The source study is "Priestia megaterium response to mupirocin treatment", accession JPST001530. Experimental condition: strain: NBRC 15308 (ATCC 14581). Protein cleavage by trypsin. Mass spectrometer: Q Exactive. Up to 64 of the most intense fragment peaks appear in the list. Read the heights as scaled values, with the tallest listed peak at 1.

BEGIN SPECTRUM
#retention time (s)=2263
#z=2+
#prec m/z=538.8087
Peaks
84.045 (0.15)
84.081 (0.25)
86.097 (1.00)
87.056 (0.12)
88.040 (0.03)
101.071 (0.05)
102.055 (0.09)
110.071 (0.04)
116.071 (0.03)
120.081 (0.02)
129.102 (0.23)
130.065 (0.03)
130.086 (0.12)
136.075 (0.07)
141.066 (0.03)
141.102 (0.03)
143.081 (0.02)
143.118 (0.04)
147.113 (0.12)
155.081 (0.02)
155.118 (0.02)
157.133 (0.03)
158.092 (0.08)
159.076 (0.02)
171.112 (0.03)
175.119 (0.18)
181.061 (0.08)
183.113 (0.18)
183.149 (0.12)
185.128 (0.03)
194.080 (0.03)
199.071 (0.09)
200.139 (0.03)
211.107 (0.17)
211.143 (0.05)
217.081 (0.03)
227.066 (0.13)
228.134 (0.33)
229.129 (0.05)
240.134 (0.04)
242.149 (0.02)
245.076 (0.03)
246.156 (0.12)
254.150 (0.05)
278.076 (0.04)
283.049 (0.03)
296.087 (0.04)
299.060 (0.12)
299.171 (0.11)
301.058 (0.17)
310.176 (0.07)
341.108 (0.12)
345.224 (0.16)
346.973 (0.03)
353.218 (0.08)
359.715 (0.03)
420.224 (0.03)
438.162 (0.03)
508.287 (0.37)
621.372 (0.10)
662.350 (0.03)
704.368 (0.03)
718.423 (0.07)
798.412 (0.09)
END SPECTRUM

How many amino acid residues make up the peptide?
Length: 9 residues.

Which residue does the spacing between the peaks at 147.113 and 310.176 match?
Difference 163.063, in line with tyrosine (Y) (residue mass 163.063).

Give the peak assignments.
| m/z | ion |
|---|---|
| 147.113 | y1 |
| 310.176 | y2 |
| 228.134 | b2 |
| 299.171 | b3 |
| 129.102 | y1-H2O |
| 130.086 | y1-NH3 |
| 420.224 | y3-H2O |
| 662.350 | y5-NH3 |
| 211.107 | b2-NH3 |
| 508.287 | b5-H2O |
| 621.372 | b6-H2O |
| 200.139 | a2 |
| 143.118 | AV-CO internal |
| 171.112 | AV internal |
| 242.149 | QL internal |
| 84.045 | imm(Q-NH3) |
| 84.081 | imm(K-NH3) |
| 86.097 | imm(L/I) |
| 87.056 | imm(N) |
| 101.071 | imm(Q) |
| 136.075 | imm(Y) |

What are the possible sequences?
#1 LNAVQLQYK: 95%

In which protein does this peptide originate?
Elongation factor 4 (lepA, A0A0B6AJY3), residues 65 to 73.

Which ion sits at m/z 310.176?
That peak, m/z 310.176, is y2: the last 2 residues (YK), charge 1+.